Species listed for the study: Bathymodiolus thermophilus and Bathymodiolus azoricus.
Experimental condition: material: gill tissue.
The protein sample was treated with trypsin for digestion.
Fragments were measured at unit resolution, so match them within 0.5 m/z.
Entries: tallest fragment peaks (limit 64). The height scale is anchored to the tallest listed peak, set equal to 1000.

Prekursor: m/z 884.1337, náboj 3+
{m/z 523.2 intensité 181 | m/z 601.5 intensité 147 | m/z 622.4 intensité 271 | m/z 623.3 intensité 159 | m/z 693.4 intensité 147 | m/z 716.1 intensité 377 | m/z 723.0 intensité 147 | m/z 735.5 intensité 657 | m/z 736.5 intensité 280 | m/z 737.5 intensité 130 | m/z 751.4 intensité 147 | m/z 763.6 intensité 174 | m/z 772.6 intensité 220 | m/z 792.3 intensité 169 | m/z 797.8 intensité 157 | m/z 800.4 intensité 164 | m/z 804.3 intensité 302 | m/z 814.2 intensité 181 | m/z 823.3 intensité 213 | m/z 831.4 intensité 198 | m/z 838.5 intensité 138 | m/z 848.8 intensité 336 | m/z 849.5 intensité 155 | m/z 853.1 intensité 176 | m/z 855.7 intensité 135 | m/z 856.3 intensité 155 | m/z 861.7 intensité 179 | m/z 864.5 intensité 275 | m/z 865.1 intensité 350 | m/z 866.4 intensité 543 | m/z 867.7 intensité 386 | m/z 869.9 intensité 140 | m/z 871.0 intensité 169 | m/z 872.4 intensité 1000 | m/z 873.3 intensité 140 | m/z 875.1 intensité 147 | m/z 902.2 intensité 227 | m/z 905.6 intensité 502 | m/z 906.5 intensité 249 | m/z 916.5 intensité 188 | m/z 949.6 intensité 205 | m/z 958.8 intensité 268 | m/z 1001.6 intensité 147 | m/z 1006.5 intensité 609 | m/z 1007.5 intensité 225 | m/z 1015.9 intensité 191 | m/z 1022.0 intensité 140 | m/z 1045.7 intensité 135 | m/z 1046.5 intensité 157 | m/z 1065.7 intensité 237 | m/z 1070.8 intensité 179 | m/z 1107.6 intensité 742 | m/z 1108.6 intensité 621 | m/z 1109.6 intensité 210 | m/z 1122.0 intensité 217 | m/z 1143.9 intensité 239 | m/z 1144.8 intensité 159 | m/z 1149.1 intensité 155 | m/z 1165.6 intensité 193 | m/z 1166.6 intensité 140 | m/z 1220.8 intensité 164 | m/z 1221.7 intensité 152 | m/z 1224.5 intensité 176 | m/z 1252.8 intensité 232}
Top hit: IEIFKDGIQVGDDITTGIIVDSSSK, probability 99%
Theoretical neutral mass: 2649.3749 Da; Mass error: +1.7 ppm; Explained intensity: 47%; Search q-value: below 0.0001; Precursor neutral mass: 2649.379 Da
Peaks accounted for: 622.4 -> y(6), 735.5 -> y(7), 848.8 -> y(8), 905.6 -> y(9), 1006.5 -> y(10), 1107.6 -> y(11), 1220.8 -> y(12), 804.3 -> y(16)^2, 916.5 -> b(8), 1143.9 -> b(10), 716.1 -> b(13)^2, 772.6 -> b(14)^2, 823.3 -> b(15)^2, 902.2 -> b(17)^2, 958.8 -> b(18)^2, 1252.8 -> b(24)^2, 523.2 -> y(5) or b(9)^2, 736.5 -> y(7) M+1, 906.5 -> y(9) M+1, 1007.5 -> y(10) M+1, 1108.6 -> y(11) M+1, 1144.8 -> b(10) M+1, 1221.7 -> y(12) M+1